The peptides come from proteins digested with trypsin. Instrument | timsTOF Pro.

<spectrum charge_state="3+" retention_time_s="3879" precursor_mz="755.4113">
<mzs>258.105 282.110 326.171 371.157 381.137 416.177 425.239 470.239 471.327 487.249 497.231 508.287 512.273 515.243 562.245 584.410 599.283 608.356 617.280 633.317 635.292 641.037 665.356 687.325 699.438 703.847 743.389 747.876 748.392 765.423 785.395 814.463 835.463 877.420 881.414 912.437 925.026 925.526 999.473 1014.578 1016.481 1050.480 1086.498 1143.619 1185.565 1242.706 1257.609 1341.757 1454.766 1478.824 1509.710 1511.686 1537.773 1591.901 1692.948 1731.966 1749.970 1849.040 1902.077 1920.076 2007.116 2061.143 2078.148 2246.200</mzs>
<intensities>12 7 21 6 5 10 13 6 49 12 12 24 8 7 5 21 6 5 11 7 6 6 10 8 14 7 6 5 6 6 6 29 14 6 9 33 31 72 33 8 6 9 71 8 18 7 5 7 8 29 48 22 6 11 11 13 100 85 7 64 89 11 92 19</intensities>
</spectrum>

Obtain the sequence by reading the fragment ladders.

With a charge of 3+, the precursor at m/z 755.4113 amounts to 2263.212 Da as a neutral molecule.

y ions in order from the C-terminus, measured from water plus a proton (19.018):
y 471.327: +452.309 = a gap (residues unknown)
y 584.410: +113.083 = L/I
y 699.438: +115.028 = D
y 814.463: +115.025 = D
y 1014.578: +200.115 = a gap, perhaps L/I + S, or T + V
y 1143.619: +129.041 = E
y 1242.706: +99.087 = V
y 1341.757: +99.051 = V
y 1478.824: +137.067 = H
y 1591.901: +113.077 = L/I
y 1692.948: +101.047 = T
y 1749.970: +57.022 = G
y 1849.040: +99.070 = V
y 1920.076: +71.036 = A
y 2007.116: +87.040 = S
y 2078.148: +71.032 = A
Beyond the last y ion, up to the whole peptide (MH+): 186.07 = a gap, perhaps W, or A + D, or E + G

b series read N-terminus first; origin at a proton (1.007):
b 258.105: +257.098 = a gap, perhaps A + W, or C(+57.02) + P, or E + Q
b 416.177: +158.072 = a gap, perhaps A + S, or G + T
b 515.243: +99.066 = V

These singly charged ions give only part of the sequence: <186.07>ASAVGTLHVVE<200.115>DDL<452.309>. Each L may be isoleucine.

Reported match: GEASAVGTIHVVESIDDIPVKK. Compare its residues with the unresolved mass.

- GE: calculated 186.064, observed 186.07
- SI: calculated 200.116, observed 200.115
- PVKK: calculated 452.311, observed 452.309
Its calculated mass is 2263.206 Da, and the precursor gives 2263.212.

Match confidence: 0.99
Marked peaks:
- 471.327: y(4)
- 584.410: y(5)
- 699.438: y(6)
- 814.463: y(7)
- 1014.578: y(9)
- 1143.619: y(10)
- 1242.706: y(11)
- 1341.757: y(12)
- 1478.824: y(13)
- 1591.901: y(14)
- 1692.948: y(15)
- 1749.970: y(16)
- 1849.040: y(17)
- 925.026: y(17)^2
- 1920.076: y(18)
- 2007.116: y(19)
- 2078.148: y(20)
- 258.105: b(3)
- 416.177: b(5)
- 515.243: b(6)
- 1731.966: y(16)-H2O
- 1902.077: y(18)-H2O
- 2061.143: y(20)-NH3
- 497.231: b(6)-H2O
- 487.249: a(6)
Apparently also in the isolation window: DPLVSSPYYWQR/2 at m/z 755.87, with b(3) 326.171, b(4) 425.239, b(5) 512.273, y(6) 912.437, y(8) 1086.498, y(9) 1185.565